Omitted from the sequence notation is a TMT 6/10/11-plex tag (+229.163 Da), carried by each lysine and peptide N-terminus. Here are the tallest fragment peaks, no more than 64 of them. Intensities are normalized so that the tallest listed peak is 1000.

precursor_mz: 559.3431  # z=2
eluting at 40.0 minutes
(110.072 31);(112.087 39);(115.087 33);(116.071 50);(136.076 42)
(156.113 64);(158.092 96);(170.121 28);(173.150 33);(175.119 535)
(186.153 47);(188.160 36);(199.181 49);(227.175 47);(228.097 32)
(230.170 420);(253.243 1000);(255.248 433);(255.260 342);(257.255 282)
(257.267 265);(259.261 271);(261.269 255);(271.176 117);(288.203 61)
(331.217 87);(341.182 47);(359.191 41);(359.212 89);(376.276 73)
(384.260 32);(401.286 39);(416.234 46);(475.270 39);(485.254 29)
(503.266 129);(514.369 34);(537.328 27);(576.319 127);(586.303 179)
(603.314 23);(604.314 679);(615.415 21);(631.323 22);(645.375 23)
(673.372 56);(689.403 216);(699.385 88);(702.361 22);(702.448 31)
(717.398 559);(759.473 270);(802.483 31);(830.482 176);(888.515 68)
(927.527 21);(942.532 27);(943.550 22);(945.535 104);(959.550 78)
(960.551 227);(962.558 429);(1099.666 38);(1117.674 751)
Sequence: EGSTIILR
Match confidence: 99%
Chemical formula: C46[13C]4H89N12[15N]O15
Monoisotopic mass: 1116.6706 Da
Matched intensity: 52%
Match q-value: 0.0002
Neutral mass: 1116.672 Da
Order not shown by the fragments: none
Marked peaks: 112.09 -> imm. R-NH3 | 158.09 -> y(1)-NH3 | 175.12 -> y(1) | 230.17 -> whole tag | 271.18 -> y(2)-NH3 | 288.20 -> y(2) | 331.22 -> a(1) | 359.19 -> internal-GSTI | 359.21 -> b(1) | 384.26 -> y(3)-NH3 | 401.29 -> y(3) | 416.23 -> b(2) | 475.27 -> a(3) | 485.25 -> b(3)-H2O | 503.27 -> b(3) | 514.37 -> y(4) | 576.32 -> a(4) | 586.30 -> b(4)-H2O | 604.31 -> b(4) | 615.42 -> y(5) | 689.40 -> a(5) | 699.39 -> b(5)-H2O | 702.45 -> y(6) | 717.40 -> b(5) | 759.47 -> y(7) | 802.48 -> a(6) | 830.48 -> b(6) | 1117.67 -> parent

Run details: Species sampled: Lathyrus oleraceus subsp. oleraceus. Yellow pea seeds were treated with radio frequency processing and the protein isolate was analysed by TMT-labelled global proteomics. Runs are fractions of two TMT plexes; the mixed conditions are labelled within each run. Sample conditions: material: seed protein isolate. Protein digestion was performed with trypsin. Mass spectrometer used: Q Exactive.